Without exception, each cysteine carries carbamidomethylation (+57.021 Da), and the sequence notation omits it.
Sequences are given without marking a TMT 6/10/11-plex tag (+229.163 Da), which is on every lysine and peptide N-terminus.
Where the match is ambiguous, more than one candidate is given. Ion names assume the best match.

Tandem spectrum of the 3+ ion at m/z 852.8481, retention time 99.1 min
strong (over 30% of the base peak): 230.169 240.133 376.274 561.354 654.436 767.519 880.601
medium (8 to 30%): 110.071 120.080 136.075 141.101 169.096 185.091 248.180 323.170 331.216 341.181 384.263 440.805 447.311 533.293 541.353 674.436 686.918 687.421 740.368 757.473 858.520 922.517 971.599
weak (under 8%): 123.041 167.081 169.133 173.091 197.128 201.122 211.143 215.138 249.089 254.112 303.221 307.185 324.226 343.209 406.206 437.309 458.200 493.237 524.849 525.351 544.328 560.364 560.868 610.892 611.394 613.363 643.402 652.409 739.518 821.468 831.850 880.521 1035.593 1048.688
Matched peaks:
376.27 y1
447.31 y2
561.35 y3
674.44 y4
821.47 y5
922.52 y6
1035.59 y7
331.22 b1
541.35 b3
654.44 b4
767.52 b5
880.60 b6
1048.69 b8
544.33 y3-NH3
757.47 y5-CH4SO
858.52 y6-CH4SO
971.60 y7-CH4SO
303.22 a1
141.10 internal PA-CO
169.10 internal PA
173.09 internal AT
197.13 internal IT-H2O
201.12 internal SL
211.14 internal PI
215.14 internal IT
240.13 internal PAA
249.09 internal TM(ox)
324.23 internal PII
341.18 internal PAAT
437.31 internal PIII
230.17 cleaved tag
Candidates:
1) TPIIIIPAATTSLITM(ox)LNAK, very strong
Formula: C111[13C]8H208N24[15N]2O32S
Precursor mass error: -6.0 ppm
Bond coverage: 13 of 19
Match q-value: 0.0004
Precursor neutral mass: 2555.522 Da
Stretches of unproven order: P2-I3, P7-A8, A9-L13

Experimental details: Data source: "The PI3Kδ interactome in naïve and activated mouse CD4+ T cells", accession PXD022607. The analysed material came from Mus musculus. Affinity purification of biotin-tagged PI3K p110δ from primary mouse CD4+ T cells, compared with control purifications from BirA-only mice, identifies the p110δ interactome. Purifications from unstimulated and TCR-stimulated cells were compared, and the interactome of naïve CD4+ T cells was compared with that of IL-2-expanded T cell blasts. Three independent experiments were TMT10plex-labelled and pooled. Sample conditions: material: CD4+ T cell blasts; extract: streptavidin affinity purification; mixed: p110δ-AviTag vs control pull-down, unstimulated vs TCR-stimulated. The digestion used trypsin. Instrument: Q Exactive Plus; fragmentation: HCD.